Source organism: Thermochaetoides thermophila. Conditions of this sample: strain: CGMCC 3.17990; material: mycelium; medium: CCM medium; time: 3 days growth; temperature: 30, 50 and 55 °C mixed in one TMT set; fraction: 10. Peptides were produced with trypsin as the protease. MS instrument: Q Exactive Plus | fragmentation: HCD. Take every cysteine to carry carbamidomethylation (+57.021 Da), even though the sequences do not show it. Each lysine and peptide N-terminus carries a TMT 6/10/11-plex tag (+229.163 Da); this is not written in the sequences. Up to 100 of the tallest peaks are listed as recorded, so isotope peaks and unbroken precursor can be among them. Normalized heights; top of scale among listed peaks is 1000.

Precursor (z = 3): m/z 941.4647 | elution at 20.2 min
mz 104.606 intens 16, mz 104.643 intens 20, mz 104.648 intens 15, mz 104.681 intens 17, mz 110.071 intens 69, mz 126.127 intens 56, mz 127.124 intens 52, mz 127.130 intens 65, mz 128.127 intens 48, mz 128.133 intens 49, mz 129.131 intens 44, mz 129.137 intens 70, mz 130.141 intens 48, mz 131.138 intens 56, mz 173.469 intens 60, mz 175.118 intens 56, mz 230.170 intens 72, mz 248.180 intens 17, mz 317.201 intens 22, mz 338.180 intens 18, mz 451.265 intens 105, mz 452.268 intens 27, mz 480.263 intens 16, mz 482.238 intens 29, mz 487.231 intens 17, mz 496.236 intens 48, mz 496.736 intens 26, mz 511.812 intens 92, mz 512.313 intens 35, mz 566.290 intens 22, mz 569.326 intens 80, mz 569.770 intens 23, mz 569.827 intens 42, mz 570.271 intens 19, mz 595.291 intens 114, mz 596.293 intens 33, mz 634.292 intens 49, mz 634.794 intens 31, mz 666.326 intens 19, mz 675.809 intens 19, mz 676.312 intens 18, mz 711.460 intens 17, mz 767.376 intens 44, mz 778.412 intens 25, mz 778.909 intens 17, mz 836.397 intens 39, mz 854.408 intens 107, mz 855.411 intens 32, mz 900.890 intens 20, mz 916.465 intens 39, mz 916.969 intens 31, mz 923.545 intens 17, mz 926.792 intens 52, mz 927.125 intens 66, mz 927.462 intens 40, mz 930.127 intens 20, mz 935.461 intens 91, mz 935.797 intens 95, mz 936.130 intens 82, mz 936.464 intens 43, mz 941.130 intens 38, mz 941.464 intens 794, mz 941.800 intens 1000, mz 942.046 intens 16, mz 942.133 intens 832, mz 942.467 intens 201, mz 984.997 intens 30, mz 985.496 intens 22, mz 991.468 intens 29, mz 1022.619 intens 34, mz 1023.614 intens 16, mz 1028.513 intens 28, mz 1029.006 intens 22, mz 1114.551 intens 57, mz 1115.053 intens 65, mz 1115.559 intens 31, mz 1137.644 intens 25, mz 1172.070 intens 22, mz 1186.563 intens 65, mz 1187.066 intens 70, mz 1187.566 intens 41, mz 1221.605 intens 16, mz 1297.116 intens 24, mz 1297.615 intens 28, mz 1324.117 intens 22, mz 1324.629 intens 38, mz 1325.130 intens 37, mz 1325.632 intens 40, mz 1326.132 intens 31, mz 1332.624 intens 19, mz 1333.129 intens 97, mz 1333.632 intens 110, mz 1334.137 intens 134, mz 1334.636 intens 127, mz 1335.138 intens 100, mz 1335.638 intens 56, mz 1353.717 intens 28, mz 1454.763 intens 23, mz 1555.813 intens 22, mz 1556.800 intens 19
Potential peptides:
1. SYDATSHFETTTDDVKDIYR	99%
Formula: C118[13C]8H190N28[15N]2O43
Monoisotopic mass: 2821.3812 Da
Error: -3.2 ppm
Share of listed intensity explained: 81%
Residues whose order the peaks leave open: T12-D13
Annotated peaks:
mz,ion
941.800,p 3+ isotope
942.133,p 3+ 2nd isotope
941.464,p 3+
942.467,p 3+ 3rd isotope
595.291,b(3)
854.408,b(6)
451.265,y(3)
935.797,p-H2O 3+ isotope
511.812,y(6) 2+
935.461,p-H2O 3+
936.130,p-H2O 3+ 2nd isotope
569.326,y(7) 2+
230.170,intact tag
1187.066,b(17) 2+ isotope
129.137,reporter
110.071,imm(H)
127.130,reporter
1186.563,b(17) 2+
1115.053,y(17) 2+ isotope
1114.551,y(17) 2+
175.118,y(1)
131.138,reporter
126.127,reporter
127.124,reporter
634.292,b(9) 2+
128.133,reporter
130.141,reporter
128.127,reporter
496.236,b(7) 2+
767.376,b(5)
129.131,reporter
936.464,p-H2O 3+ 3rd isotope
569.827,y(7) 2+ isotope
1187.566,b(17) 2+ 2nd isotope
836.397,b(6)-H2O
916.465,y(13) 2+
512.313,y(6) 2+ isotope
1022.619,y(6)
596.293,b(3) isotope
855.411,b(6) isotope
1115.559,y(17) 2+ 2nd isotope
634.794,b(9) 2+ isotope
916.969,y(13) 2+ isotope
984.997,y(14) 2+
991.468,b(7)
1353.717,y(9)
1028.513,y(15) 2+
452.268,y(3) isotope
496.736,b(7) 2+ isotope
778.412,y(11) 2+
1137.644,y(7)
1454.763,y(10)
569.770,b(8) 2+
317.201,b(1)
566.290,y(4)
1029.006,y(15) 2+ isotope
1172.070,y(18) 2+
985.496,y(14) 2+ isotope
1555.813,y(11)
900.890,b(14) 2+
570.271,b(8) 2+ isotope
666.326,b(4)
675.809,b(10)-H2O 2+
676.312,b(10)-H2O 2+ isotope
338.180,y(2)
487.231,b(7)-H2O 2+
778.909,y(11) 2+ isotope
923.545,y(5)
480.263,b(2)
1023.614,y(6) isotope